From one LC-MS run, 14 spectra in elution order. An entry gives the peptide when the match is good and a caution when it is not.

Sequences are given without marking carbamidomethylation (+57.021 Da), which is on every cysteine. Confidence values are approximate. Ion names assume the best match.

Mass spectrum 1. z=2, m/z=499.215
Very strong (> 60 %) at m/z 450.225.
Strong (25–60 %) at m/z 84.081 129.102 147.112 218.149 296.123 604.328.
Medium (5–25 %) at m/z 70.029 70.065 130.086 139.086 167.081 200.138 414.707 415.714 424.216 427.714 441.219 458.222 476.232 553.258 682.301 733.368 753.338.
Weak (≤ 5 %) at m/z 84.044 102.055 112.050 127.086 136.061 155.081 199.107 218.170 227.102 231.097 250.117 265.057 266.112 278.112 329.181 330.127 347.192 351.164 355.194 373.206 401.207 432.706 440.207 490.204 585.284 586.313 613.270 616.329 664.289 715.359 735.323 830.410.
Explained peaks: 147.112 y1, 218.149 y2, 347.192 y3, 476.232 y4, 604.328 y5, 733.368 y6, 415.714 y7++, 265.057 b2, 129.102 y1-H2O, 130.086 y1-NH3, 200.138 y2-H2O, 329.181 y3-H2O, 458.222 y4-H2O, 586.313 y5-H2O, 715.359 y6-H2O, 167.081 b2-H3PO4, 296.123 b3-H3PO4, 424.216 b4-H3PO4, 553.258 b5-H3PO4, 682.301 b6-H3PO4, 753.338 b7-H3PO4, 450.225 parent-H3PO4++, 490.204 parent-H2O++, 199.107 int. PE-CO, 227.102 int. PE, 330.127 int. EEA, 355.194 int. PEK, 70.065 immonium P, 84.044 immonium E-H2O, 84.081 immonium K-NH3, 102.055 immonium E
Likeliest peptide: S(+79.97)PEKEEAK, 99%
Mods: phosphorylation on S1 | Elemental formula: C38H65N10O19P | Bonds covered: 7 of 7

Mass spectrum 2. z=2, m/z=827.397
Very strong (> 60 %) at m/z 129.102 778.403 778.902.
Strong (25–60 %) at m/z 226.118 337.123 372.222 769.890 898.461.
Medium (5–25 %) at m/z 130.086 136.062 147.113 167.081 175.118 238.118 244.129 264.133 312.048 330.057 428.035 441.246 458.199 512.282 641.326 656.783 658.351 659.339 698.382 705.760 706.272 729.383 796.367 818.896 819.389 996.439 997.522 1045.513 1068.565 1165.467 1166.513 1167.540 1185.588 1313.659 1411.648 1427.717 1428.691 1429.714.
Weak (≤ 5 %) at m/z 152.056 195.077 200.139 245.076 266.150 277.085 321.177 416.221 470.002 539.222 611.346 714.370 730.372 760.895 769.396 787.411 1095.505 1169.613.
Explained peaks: 147.113 y1, 372.222 y3, 539.222 y4, 996.439 y9, 1095.505 y10, 1411.648 y14, 658.351 b7, 729.383 b8, 129.102 y1-H2O, 130.086 y1-NH3, 441.246 y4-H3PO4, 512.282 y5-H3PO4, 611.346 y6-H3PO4, 698.382 y7-H3PO4, 898.461 y9-H3PO4, 997.522 y10-H3PO4, 1068.565 y11-H3PO4, 1169.613 y12-H3PO4, 1313.659 y14-H3PO4, 1427.717 y15-H3PO4, 226.118 b2-NH3, 641.326 b7-NH3, 778.403 parent-H3PO4++, 778.902 parent-H3PO4++ iso1
Likeliest peptide: KNGSTAVAESVAS(+79.97)PQK, 99%
Mods: phosphorylation on S13 | Elemental formula: C65H113N20O28P | Bonds covered: 7 of 15

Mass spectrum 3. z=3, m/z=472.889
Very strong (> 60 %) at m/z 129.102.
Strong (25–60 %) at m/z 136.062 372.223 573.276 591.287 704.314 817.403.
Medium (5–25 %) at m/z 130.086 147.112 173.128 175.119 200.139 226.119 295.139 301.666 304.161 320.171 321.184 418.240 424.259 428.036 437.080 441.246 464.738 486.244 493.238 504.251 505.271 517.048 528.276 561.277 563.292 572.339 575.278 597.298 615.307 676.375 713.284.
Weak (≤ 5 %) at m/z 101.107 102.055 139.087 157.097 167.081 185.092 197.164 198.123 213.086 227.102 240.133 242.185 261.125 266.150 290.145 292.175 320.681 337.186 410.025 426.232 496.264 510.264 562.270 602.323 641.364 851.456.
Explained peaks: 147.112 y1, 372.223 y3, 713.284 y6, 320.171 b2, 504.251 b4, 591.287 b5, 129.102 y1-H2O, 130.086 y1-NH3, 441.246 y4-H3PO4, 528.276 y5-H3PO4, 615.307 y6-H3PO4, 486.244 b4-H2O, 573.276 b5-H2O, 292.175 a2, 563.292 a5, 101.107 immonium K
Likeliest peptide: RYPSSISSS(+79.97)PQK, 95%
Mods: phosphorylation on S9 | Elemental formula: C57H94N17O23P | Bonds covered: 6 of 11

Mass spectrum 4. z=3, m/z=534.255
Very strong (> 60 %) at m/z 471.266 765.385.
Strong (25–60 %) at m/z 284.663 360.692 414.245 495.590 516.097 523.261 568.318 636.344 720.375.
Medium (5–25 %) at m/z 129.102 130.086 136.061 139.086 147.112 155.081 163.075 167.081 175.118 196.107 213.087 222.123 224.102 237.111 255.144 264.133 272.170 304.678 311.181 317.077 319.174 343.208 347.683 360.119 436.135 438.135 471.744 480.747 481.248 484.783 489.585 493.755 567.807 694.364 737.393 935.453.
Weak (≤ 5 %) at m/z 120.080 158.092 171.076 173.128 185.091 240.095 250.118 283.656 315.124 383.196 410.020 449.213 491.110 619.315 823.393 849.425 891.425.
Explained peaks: 175.118 y1, 272.170 y2, 343.208 y3, 414.245 y4, 471.266 y5, 568.318 y6, 284.663 y6++, 155.081 b2, 311.181 b3, 523.261 b5, 636.344 b6, 765.385 b7, 383.196 b7++, 158.092 y1-NH3, 255.144 y2-NH3, 319.174 y7-H3PO4++, 196.107 b4-NH3++, 619.315 b6-NH3, 935.453 b9-H3PO4, 737.393 a7, 185.091 int. PD-CO, 213.087 int. PD
Likeliest peptide: GPRPDLETS(+79.97)PGAAPR, 90%; alternatively GPRPDLET(+79.97)SPGAAPR, 5%
The fragments leave the site open.
Mods: phosphorylation on S9 | Elemental formula: C64H106N21O25P | Bonds covered: 11 of 14

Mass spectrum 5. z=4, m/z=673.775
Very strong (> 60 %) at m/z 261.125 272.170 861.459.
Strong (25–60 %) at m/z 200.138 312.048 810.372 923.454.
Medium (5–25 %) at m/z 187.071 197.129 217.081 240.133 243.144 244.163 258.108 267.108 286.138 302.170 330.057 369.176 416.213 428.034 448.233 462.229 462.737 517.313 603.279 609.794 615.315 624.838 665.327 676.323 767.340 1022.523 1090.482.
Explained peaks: nothing assigned
Likeliest peptide: none found

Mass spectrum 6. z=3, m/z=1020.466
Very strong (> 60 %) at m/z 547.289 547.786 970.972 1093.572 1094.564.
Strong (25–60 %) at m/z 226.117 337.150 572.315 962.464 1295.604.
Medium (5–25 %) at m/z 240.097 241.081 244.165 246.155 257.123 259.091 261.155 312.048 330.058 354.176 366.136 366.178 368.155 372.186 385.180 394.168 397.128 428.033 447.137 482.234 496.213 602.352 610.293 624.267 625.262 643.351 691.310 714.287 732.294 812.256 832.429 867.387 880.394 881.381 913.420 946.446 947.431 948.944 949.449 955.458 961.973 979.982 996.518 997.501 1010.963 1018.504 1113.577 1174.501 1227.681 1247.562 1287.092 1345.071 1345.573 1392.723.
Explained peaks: nothing assigned
Likeliest peptide: unknown

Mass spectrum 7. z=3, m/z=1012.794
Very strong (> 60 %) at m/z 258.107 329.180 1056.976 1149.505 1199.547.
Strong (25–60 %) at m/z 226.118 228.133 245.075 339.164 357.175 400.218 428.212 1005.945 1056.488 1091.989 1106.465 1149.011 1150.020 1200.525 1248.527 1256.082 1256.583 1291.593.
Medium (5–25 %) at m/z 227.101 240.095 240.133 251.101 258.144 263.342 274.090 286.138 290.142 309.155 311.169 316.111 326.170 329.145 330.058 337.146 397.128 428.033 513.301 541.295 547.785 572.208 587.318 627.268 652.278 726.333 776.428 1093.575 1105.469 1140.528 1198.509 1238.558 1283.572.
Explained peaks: 290.142 y2, 627.268 y5, 726.333 y6, 1106.465 y9, 1105.469 y21++, 1248.527 y24++, 258.107 b3, 357.175 b4, 428.212 b5, 541.295 b6, 1005.945 y20-H3PO4++, 1056.488 y21-H3PO4++, 1091.989 y22-H3PO4++, 1149.011 y23-H3PO4++, 1199.547 y24-H3PO4++, 1256.082 y25-H3PO4++, 1291.593 y26-H3PO4++, 240.095 b3-H2O, 339.164 b4-H2O, 1283.572 b27-H2O++, 329.180 a4, 400.218 a5, 513.301 a6, 228.133 int. GVA, 251.101 int. SY, 286.138 int. EGV, 1149.505 y23-H3PO4++ iso1, 1256.583 y25-H3PO4++ iso1
Likeliest peptide: AEGVALTNATGAVESTSQAGDRGS(+79.97)VSSYDR, 75%; alternatively AEGVALTNATGAVESTS(+79.97)QAGDRGSVSSYDR, 5%; alternatively something else, 20%
The fragments leave the site open.

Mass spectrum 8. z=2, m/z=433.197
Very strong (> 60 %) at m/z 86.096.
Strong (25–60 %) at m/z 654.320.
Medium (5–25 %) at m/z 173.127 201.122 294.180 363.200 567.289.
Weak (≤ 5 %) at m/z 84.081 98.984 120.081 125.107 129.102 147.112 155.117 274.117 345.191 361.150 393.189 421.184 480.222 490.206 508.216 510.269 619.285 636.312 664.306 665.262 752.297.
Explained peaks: 147.112 y1, 294.180 y2, 665.262 y5, 752.297 y6, 201.122 b2, 129.102 y1-H2O, 363.200 y3-H3PO4, 510.269 y4-H3PO4, 567.289 y5-H3PO4, 654.320 y6-H3PO4, 173.127 a2, 84.081 immonium K-NH3, 86.096 immonium L/I, 120.081 immonium F
Likeliest peptide: LSGFS(+79.97)FK, 99%
Mods: phosphorylation on S5 | Elemental formula: C38H57N8O13P | Bonds covered: 4 of 6

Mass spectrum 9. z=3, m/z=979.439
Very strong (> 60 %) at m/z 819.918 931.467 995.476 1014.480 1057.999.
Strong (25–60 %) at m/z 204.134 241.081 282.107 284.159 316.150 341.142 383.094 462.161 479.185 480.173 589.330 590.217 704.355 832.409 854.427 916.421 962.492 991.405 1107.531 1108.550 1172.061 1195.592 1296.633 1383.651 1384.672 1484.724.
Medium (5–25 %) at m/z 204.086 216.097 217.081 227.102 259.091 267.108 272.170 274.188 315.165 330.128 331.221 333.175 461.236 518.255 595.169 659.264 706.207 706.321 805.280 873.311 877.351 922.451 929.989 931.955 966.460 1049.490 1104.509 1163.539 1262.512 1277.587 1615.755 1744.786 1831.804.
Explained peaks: 204.134 y2, 333.175 y3, 461.236 y4, 589.330 y5, 704.355 y6, 832.409 y7, 995.476 y8, 1108.550 y9, 1195.592 y10, 1296.633 y11, 1383.651 y12, 1484.724 y13, 1615.755 y14, 1744.786 y15, 1831.804 y16, 916.421 y16++, 1014.480 y18++, 1057.999 y19++, 1107.531 y20++, 1277.587 y23++, 216.097 b2, 383.094 b3, 595.169 b5, 315.165 y3-H2O, 316.150 y3-NH3, 1049.490 y19-NH3++, 706.207 b6-NH3, 805.280 b7-NH3, 217.081 int. SE, 284.159 int. VSP, 341.142 int. PDQ
Likeliest peptide: QSS(+79.97)PDQVSPVSEMTSTSLYQDKQEGK, 95%
Mods: phosphorylation on S3 | Elemental formula: C118H191N32O51PS | Bonds covered: 21 of 25

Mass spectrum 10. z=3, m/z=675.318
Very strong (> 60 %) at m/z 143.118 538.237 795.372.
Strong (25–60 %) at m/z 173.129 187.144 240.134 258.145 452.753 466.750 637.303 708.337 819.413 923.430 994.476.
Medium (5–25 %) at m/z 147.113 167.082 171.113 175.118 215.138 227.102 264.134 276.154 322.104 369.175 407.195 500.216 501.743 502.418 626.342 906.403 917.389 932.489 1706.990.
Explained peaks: 147.113 y1, 276.154 y2, 407.195 y3, 637.303 y5, 708.337 y6, 795.372 y7, 923.430 y8, 994.476 y9, 171.113 b2, 917.389 b8, 258.145 y2-H2O, 906.403 y8-NH3, 240.134 b3-H3PO4, 819.413 b8-H3PO4, 932.489 b9-H3PO4, 466.750 b9-H3PO4++, 143.118 a2
Likeliest peptide: GIS(+79.97)LSHQNLAQSAVMMEK, 85%; alternatively GISLS(+79.97)HQNLAQSAVMMEK, 15%
The fragments leave the site open.
Mods: phosphorylation on S3 | Elemental formula: C81H139N24O30PS2 | Bonds covered: 10 of 17 | Protein match: CRACD like (CRACDL, A0A1D5Q703)

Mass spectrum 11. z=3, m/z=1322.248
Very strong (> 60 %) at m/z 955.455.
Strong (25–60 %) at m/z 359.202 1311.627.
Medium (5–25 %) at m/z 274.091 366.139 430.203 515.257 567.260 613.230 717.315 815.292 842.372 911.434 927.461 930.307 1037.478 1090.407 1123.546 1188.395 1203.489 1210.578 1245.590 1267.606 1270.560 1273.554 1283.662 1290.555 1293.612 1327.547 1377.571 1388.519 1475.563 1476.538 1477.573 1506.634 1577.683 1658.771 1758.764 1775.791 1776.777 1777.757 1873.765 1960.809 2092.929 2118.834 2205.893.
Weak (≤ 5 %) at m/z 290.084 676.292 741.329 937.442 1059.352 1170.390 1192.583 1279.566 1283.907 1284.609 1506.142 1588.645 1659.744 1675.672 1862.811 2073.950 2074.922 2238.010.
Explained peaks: 359.202 y3, 613.230 y5, 815.292 y7, 930.307 y8, 1059.352 y9, 1188.395 y10, 1388.519 y12, 1475.563 y13, 1588.645 y14, 1675.672 y15, 1873.765 y17, 1960.809 y18, 2205.893 y21, 1327.547 y25++, 430.203 b4, 567.260 b5, 741.329 b7, 842.372 b8, 955.455 b9, 1123.546 b11, 1210.578 b12, 1311.627 b13, 1658.771 b16, 1245.590 b25++, 515.257 y5-H3PO4, 717.315 y7-H3PO4, 1170.390 y10-H2O, 1290.555 y12-H3PO4, 1377.571 y13-H3PO4, 1577.683 y15-H3PO4, 1775.791 y17-H3PO4, 1862.811 y18-H3PO4, 937.442 b9-H2O, 1293.612 b13-H2O, 2073.950 b21-H2O, 2074.922 b21-NH3, 1037.478 b21-H2O++, 927.461 a9
Likeliest peptide: SRGEHSSTLPASTPSYTSGTSPTSLSSLEEDSDSS(+79.97)PSR, 90%; alternatively SRGEHSSTLPASTPSYTSGTSPTSLSSLEEDSDS(+79.97)SPSR, 10%
The fragments leave the site open.
Mods: phosphorylation on S35 | Elemental formula: C157H251N46O72P | Bonds covered: 22 of 37

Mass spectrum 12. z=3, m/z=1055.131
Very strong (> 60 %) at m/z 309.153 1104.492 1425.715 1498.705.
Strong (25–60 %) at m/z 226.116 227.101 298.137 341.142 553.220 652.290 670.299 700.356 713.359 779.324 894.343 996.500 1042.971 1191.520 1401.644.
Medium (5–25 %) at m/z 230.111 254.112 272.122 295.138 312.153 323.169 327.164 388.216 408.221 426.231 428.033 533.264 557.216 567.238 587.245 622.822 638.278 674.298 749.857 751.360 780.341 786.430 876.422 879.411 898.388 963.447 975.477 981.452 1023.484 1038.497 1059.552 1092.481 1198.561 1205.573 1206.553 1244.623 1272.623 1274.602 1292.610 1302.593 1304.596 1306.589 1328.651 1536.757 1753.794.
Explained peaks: 533.264 y4, 779.324 y6, 894.343 y7, 1104.492 y9, 1191.520 y10, 1304.596 y11, 1401.644 y12, 1498.705 y13, 749.857 y13++, 670.299 b6, 981.452 b9, 1753.794 y16-H3PO4, 1042.971 y19-H3PO4++, 1198.561 y22-H3PO4++, 553.220 b5-H2O, 652.290 b6-H2O, 963.447 b9-H2O, 309.153 int. PQT-H2O, 312.153 int. VPD, 327.164 int. PQT, 426.231 int. PQTV
Likeliest peptide: DEPQTVPDVPSFGES(+79.97)PPLSPIDMDTQER, 80%; alternatively DEPQTVPDVPS(+79.97)FGESPPLSPIDMDTQER, 10%
The fragments leave the site open.
Protein match: Transcription factor JunD (JUND, A0A1D5R6J9)

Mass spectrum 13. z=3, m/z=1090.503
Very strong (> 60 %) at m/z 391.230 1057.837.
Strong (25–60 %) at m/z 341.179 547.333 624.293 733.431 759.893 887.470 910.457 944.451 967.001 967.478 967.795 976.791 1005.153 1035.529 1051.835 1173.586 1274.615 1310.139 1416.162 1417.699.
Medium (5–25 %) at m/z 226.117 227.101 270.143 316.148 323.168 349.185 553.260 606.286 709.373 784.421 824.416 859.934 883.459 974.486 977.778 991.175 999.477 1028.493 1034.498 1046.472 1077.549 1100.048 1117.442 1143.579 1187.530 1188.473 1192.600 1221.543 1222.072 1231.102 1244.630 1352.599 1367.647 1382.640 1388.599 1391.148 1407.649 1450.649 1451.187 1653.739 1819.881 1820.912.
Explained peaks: 391.230 y3, 1077.549 y10, 709.373 y13++, 759.893 y14++, 824.416 y15++, 859.934 y16++, 910.457 y17++, 967.001 y18++, 1035.529 y19++, 1100.048 y20++, 1173.586 y21++, 1231.102 y22++, 1274.615 y23++, 1310.139 y24++, 1367.647 y25++, 1416.162 y26++, 1407.649 y26-NH3++, 341.179 b4-H3PO4, 553.260 b6-H3PO4, 624.293 b7-H3PO4, 1352.599 b13-H3PO4, 1653.739 b16-H3PO4, 1391.148 b27-H3PO4++, 1057.837 parent-H3PO4+++
Likeliest peptide: ASLS(+79.97)PDASDFEHITAETPSRPLSSTSNPFK, 70%; alternatively AS(+79.97)LSPDASDFEHITAETPSRPLSSTSNPFK, 25%
The fragments leave the site open.

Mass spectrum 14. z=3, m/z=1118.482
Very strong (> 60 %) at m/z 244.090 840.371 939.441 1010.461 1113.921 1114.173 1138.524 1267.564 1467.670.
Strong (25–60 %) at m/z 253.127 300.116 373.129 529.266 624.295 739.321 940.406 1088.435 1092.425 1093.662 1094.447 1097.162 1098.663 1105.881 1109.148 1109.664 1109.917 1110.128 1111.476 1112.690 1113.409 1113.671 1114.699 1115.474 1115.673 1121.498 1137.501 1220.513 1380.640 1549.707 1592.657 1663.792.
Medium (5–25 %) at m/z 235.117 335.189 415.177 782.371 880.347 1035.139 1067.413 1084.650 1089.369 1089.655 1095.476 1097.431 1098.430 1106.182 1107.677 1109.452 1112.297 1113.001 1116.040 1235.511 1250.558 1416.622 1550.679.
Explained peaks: 335.189 y3, 624.295 y6, 739.321 y7, 840.371 y8, 939.441 y9, 1010.461 y10, 1138.524 y11, 1267.564 y12, 1380.640 y13, 1467.670 y14, 1663.792 y16, 244.090 b2, 373.129 b3, 1121.498 y11-NH3, 1250.558 y12-NH3, 1549.707 y15-NH3, 1592.657 b14-H3PO4, 415.177 int. PTTD
Likeliest peptide: DQEPTTDMS(+79.97)KQDSFPVSLEQAVTDSAMTSK, 30%; alternatively DQEPTTDMSKQDS(+79.97)FPVSLEQAVTDSAMTSK, 25%; alternatively DQEPTT(+79.97)DMSKQDSFPVSLEQAVTDSAMTSK, 15%; alternatively DQEPT(+79.97)TDMSKQDSFPVSLEQAVTDSAMTSK, 15%
The fragments leave the site open.

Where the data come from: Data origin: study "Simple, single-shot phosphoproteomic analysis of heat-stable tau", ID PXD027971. Species listed for the study: Macaca mulatta and Rattus norvegicus. Experimental condition: material: dorsolateral prefrontal cortex; time: 15.5 years of age; age group: young; extract: heat-stable fraction, TiO2 phosphopeptide enrichment. Protease used: trypsin. Data acquired on Q Exactive.